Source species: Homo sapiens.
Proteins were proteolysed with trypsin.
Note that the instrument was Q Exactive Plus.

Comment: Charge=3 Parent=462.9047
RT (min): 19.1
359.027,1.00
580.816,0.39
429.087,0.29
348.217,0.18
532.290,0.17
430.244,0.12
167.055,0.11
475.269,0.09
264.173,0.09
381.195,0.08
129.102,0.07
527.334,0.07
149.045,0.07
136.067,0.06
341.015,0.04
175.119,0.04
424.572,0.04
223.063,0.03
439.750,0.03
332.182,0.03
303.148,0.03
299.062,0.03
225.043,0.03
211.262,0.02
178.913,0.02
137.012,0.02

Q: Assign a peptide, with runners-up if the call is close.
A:
1) KPNAGGS[+79.9663]PAPVRR | very high

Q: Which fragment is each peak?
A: 175.119 -> y_1+, 264.173 -> y_4++, 348.217 -> y_6++, 430.244 -> parent-H3PO4+++, 439.750 -> y_9-H3PO4++, 475.269 -> y_10-H3PO4++, 527.334 -> y_4+, 532.290 -> y_11-H3PO4++, 580.816 -> y_12-H3PO4++

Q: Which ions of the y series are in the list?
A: y1, y4 and y6.

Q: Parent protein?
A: MAP7 domain-containing protein 1 (MAP7D1, Q3KQU3), residues 393 to 405.

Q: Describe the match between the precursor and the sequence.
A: Calculation gives m/z 462.9049, hence an error of -0.5 ppm.